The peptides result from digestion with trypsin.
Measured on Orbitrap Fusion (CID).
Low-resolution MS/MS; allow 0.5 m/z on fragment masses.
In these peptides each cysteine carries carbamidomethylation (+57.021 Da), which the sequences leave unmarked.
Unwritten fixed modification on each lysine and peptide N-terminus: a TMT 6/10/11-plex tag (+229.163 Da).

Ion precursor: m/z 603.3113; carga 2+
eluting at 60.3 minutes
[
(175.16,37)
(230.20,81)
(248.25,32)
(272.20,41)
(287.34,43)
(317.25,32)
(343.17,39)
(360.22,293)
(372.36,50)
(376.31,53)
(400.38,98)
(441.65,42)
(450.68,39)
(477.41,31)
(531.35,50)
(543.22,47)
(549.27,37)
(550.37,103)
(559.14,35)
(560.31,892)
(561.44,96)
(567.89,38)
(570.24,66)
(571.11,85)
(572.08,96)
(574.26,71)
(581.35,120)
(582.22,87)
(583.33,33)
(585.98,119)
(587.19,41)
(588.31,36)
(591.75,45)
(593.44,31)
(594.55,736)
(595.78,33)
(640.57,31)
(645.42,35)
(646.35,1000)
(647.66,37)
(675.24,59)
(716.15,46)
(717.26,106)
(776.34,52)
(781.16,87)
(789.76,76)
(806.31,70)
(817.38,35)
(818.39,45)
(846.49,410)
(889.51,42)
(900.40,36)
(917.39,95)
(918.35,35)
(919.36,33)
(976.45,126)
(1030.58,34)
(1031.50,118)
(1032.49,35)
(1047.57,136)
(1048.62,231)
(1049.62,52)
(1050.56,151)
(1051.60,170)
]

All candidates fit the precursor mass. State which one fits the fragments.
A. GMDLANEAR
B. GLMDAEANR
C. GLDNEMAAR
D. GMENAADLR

B, peptide GLMDAEANR. How many b and y ions match? 7 for A, 14 for B, 8 for C and 5 for D.

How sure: 0.99
Peaks accounted for: 175.16 -> y1, 360.22 -> y3, 560.31 -> y5, 675.24 -> y6, 806.31 -> y7, 287.34 -> b1, 400.38 -> b2, 531.35 -> b3, 646.35 -> b4, 717.26 -> b5, 846.49 -> b6, 917.39 -> b7, 1031.50 -> b8, 343.17 -> y3-NH3, 543.22 -> y5-NH3, 372.36 -> a2, 889.51 -> a7, 594.55 -> prec-H2O++, 561.44 -> y5 isotope, 918.35 -> b7 isotope, 1032.49 -> b8 isotope